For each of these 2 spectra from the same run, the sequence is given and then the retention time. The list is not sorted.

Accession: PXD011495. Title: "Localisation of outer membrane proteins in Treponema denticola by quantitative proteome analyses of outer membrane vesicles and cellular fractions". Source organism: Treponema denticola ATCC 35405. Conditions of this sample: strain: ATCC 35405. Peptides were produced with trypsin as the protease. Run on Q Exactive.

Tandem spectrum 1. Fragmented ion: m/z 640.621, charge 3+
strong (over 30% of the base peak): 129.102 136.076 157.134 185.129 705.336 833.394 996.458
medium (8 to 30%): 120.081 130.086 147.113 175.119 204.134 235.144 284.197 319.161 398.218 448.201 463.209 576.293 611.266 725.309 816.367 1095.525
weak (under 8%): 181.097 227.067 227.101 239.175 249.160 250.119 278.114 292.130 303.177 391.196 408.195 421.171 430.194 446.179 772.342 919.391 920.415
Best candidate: LFHM(ox)SGTEYLNYEN(deam)GK, 99%
Interpreted peaks:
120.08 → imm F
129.10 → y1-H2O
130.09 → y1-NH3
136.08 → imm Y
147.11 → y1
204.13 → y2
319.16 → y3
391.20 → int(YLN)
398.22 → b3
430.19 → y4-H2O
448.20 → y4
611.27 → y5
725.31 → y6
772.34 → b7-H2O
919.39 → b8
Eluted at 51.8 min

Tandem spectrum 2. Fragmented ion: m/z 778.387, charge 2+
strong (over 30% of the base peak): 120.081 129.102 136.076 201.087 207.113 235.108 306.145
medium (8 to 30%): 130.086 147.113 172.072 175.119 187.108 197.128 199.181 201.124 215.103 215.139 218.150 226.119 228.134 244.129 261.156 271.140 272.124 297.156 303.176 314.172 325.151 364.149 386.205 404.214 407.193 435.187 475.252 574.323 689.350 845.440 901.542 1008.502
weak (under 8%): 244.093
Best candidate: AYAEIYGVDVAE(me)NK, 90%
Interpreted peaks:
129.10 → y1-H2O
130.09 → y1-NH3
136.08 → imm Y
147.11 → y1
187.11 → int(VD-CO)
201.09 → int(AE)
207.11 → a2
215.10 → int(VD)
235.11 → b2
244.13 → y2-NH3
261.16 → y2
272.12 → int(GVD)
306.15 → b3
314.17 → int(AEI)
364.15 → int(YAE)
386.21 → y3-H2O
404.21 → y3
407.19 → a4
435.19 → b4
475.25 → y4
574.32 → y5
689.35 → y6
845.44 → y8
1008.50 → y9
Eluted at 64.3 min